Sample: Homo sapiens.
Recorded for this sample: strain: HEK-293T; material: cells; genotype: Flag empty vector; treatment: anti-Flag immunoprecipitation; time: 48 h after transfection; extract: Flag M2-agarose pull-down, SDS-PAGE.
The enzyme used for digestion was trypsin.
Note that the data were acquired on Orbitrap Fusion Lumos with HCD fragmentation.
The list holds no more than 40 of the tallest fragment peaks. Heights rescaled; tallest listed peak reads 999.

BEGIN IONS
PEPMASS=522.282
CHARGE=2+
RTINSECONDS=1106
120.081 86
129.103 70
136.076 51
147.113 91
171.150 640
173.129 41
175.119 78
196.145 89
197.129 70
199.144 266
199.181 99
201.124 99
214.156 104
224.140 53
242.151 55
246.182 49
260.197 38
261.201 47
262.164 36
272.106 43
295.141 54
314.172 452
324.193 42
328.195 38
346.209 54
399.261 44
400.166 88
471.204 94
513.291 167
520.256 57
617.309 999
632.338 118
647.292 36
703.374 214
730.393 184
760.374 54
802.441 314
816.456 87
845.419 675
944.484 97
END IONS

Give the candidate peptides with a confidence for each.
VVDIPC[Propionamide]QAK
Estimated confidence: good

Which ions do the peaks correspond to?
617.309	y5
845.419	y7
171.150	a2
314.172	b3
199.144	b2
730.393	y6
201.124	y2-NH3
944.484	y8
471.204	internal-PC[Propionamide]QA
147.113	y1
400.166	internal-PC[Propionamide]Q
129.103	y1-H2O
520.256	y4
346.209	y3
272.106	internal-PC[Propionamide]

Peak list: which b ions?
b2 and b3.